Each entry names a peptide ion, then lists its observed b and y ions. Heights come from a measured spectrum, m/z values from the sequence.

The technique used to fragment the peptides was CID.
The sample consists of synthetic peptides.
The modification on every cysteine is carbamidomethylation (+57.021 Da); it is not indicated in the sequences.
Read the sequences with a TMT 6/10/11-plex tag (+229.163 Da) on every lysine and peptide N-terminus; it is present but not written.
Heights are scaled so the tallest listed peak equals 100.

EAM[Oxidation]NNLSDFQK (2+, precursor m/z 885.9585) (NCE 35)
359.213=12.5 "b1"
376.276=12.5 "y1"
651.403=100.0 "y3"
966.546=12.5 "y6"
1120.514=50.0 "b8"

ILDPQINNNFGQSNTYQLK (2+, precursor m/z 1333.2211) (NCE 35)
376.276=3.0 "y1"
456.338=8.0 "b2"
489.360=6.0 "y2"
571.365=100.0 "b3"
617.418=7.0 "y3"
780.482=7.0 "y4"
796.477=10.0 "b5"
881.529=8.0 "y5"
909.561=10.0 "b6"
995.572=6.0 "y6"
1023.604=6.0 "b7"
1048.042=1.0 "y16^2"
1082.604=13.0 "y7"
1137.646=6.0 "b8"
1210.663=3.0 "y8"
1251.689=8.0 "b9"
1267.684=14.0 "y9"
1398.758=5.0 "b10"
1414.753=7.0 "y10"
1455.779=2.0 "b11"
1528.796=5.0 "y11"
1583.838=3.0 "b12"
1642.839=4.0 "y12"
1756.882=6.0 "y13"
1869.966=2.0 "y14"

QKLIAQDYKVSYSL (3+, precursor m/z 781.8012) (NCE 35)
358.229=25.5 "b1"
382.197=1.1 "y3"
414.789=44.7 "b3^2"
471.331=71.3 "b4^2"
506.850=23.4 "b5^2"
570.879=20.2 "b6^2"
628.392=100.0 "b7^2"
666.356=1.1 "y9^2"
701.874=2.1 "y10^2"
709.924=58.5 "b8^2"
715.487=9.6 "b2"
758.416=1.1 "y11^2"
814.958=1.1 "y12^2"
828.571=6.4 "b3"
888.553=23.4 "b9^2"
925.556=12.8 "y6"
938.087=14.9 "b10^2"
941.655=9.6 "b4"
981.603=9.6 "b11^2"
993.587=12.8 "y13^2"
1012.692=8.5 "b5"
1063.135=8.5 "b12^2"
1088.619=44.7 "y7"
1106.651=2.1 "b13^2"
1140.750=3.2 "b6"
1203.646=13.8 "y8"
1255.777=6.4 "b7"
1331.704=9.6 "y9"
1402.742=18.1 "y10"
1418.841=1.1 "b8"
1515.826=3.2 "y11"
1628.910=1.1 "y12"

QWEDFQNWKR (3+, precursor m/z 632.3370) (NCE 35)
358.229=6.0 "b1"
416.753=1.0 "y4^2"
480.782=1.0 "y5^2"
544.308=4.0 "b2"
554.317=100.0 "y6^2"
611.830=12.0 "y7^2"
673.351=8.0 "b3"
676.351=3.0 "y8^2"
769.391=20.0 "y9^2"
788.378=65.0 "b4"
860.946=13.0 "b9^2"
935.446=3.0 "b5"
1063.505=1.0 "b6"
1107.626=1.0 "y6"
1177.548=1.0 "b7"

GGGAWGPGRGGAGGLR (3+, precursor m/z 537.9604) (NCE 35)
175.119=10.0 "y1"
294.167=5.0 "y7^2"
344.213=2.0 "b2"
345.224=2.0 "y3"
372.217=1.0 "y8^2"
401.235=6.0 "b3"
402.246=4.0 "y4"
449.254=7.0 "y10^2"
472.272=29.0 "b4"
473.283=12.0 "y5"
477.765=7.0 "y11^2"
513.278=14.0 "b9^2"
530.305=7.0 "y6"
541.788=1.0 "b10^2"
570.299=6.0 "b11^2"
587.326=39.0 "y7"
605.818=9.0 "b12^2"
634.328=14.0 "b13^2"
658.351=22.0 "b5"
663.345=100.0 "y15^2"
715.372=35.0 "b6"
719.381=76.0 "b15^2"
743.427=2.0 "y8"
869.447=2.0 "b8"

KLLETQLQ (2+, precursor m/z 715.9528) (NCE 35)
260.160=2.0 "y2"
471.823=13.0 "b4^2"
489.267=1.0 "y4"
522.347=9.0 "b5^2"
586.376=100.0 "b6^2"
642.918=60.0 "b7^2"
700.512=4.0 "b2"
731.393=3.0 "y6"
813.596=4.0 "b3"
844.477=5.0 "y7"
942.639=8.0 "b4"
1043.687=4.0 "b5"
1171.745=6.0 "b6"
1284.829=4.0 "b7"

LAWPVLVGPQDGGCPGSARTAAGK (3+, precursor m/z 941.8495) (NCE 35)
343.254=9.0 "b1"
376.276=5.0 "y1"
414.291=21.0 "b2"
433.297=3.0 "y2"
504.334=1.0 "y3"
572.835=13.0 "y10^2"
575.371=1.0 "y4"
600.371=31.0 "b3"
652.851=2.0 "y11^2"
676.419=3.0 "y5"
681.362=2.0 "y12^2"
697.423=3.0 "b4"
709.872=80.0 "y13^2"
767.386=4.0 "y14^2"
796.492=10.0 "b5"
831.415=2.0 "y15^2"
832.520=2.0 "y6"
879.941=14.0 "y16^2"
903.557=10.0 "y7"
908.452=51.0 "y17^2"
909.576=59.0 "b6"
957.986=18.0 "y18^2"
990.589=2.0 "y8"
1008.644=20.0 "b7"
1014.528=16.0 "y19^2"
1064.062=9.0 "y20^2"
1065.666=5.0 "b8"
1074.565=3.0 "b19^2"
1112.589=100.0 "y21^2"
1125.089=2.0 "b20^2"
1144.664=7.0 "y10"
1160.607=1.0 "b21^2"
1162.719=1.0 "b9"
1196.126=4.0 "b22^2"
1205.629=28.0 "y22^2"
1224.636=4.0 "b23^2"
1241.147=20.0 "y23^2"
1290.777=2.0 "b10"
1405.804=18.0 "b11"
1418.737=9.0 "y13"
1533.764=2.0 "y14"
1661.823=2.0 "y15"
1758.875=1.0 "y16"
1815.897=4.0 "y17"

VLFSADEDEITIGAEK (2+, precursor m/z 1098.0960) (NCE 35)
329.239=16.0 "b1"
376.276=27.0 "y1"
442.323=36.0 "b2"
505.318=18.0 "y2"
576.355=15.0 "y3"
589.391=38.0 "b3"
633.377=95.0 "y4"
676.423=28.0 "b4"
746.461=32.0 "y5"
747.460=28.0 "b5"
760.388=1.0 "y12^2"
803.904=3.0 "y13^2"
847.509=79.0 "y6"
862.487=100.0 "b6"
933.980=2.0 "y15^2"
960.593=36.0 "y7"
991.530=29.0 "b7"
1106.557=51.0 "b8"
1204.662=25.0 "y9"
1235.599=55.0 "b9"
1333.705=62.0 "y10"
1348.683=53.0 "b10"
1448.732=28.0 "y11"
1449.731=36.0 "b11"
1519.769=23.0 "y12"
1562.815=13.0 "b12"
1606.801=36.0 "y13"
1619.837=8.0 "b13"
1690.874=8.0 "b14"
1753.869=25.0 "y14"
1819.916=13.0 "b15"
1866.953=23.0 "y15"

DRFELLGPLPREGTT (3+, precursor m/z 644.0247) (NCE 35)
251.153=10.9 "b2^2"
324.687=6.5 "b3^2"
330.669=2.2 "y6^2"
345.197=34.8 "b1"
389.208=65.2 "b4^2"
407.177=2.2 "y4"
435.738=6.5 "y8^2"
445.750=28.3 "b5^2"
464.248=8.7 "y9^2"
501.298=6.5 "b2"
502.292=52.2 "b6^2"
520.790=13.0 "y10^2"
530.803=67.4 "b7^2"
563.278=6.5 "y5"
577.332=30.4 "y11^2"
579.329=21.7 "b8^2"
635.871=56.5 "b9^2"
660.331=52.2 "y6"
684.398=4.3 "b10^2"
715.388=2.2 "y13^2"
762.448=13.0 "b11^2"
773.415=13.0 "y7"
777.409=8.7 "b4"
793.438=100.0 "y14^2"
855.480=13.0 "b13^2"
870.468=47.8 "y8"
890.493=8.7 "b5"
906.004=4.3 "b14^2"
927.489=71.7 "y9"
1003.577=6.5 "b6"
1040.573=17.4 "y10"
1060.599=6.5 "b7"
1153.658=15.2 "y11"
1429.769=2.2 "y13"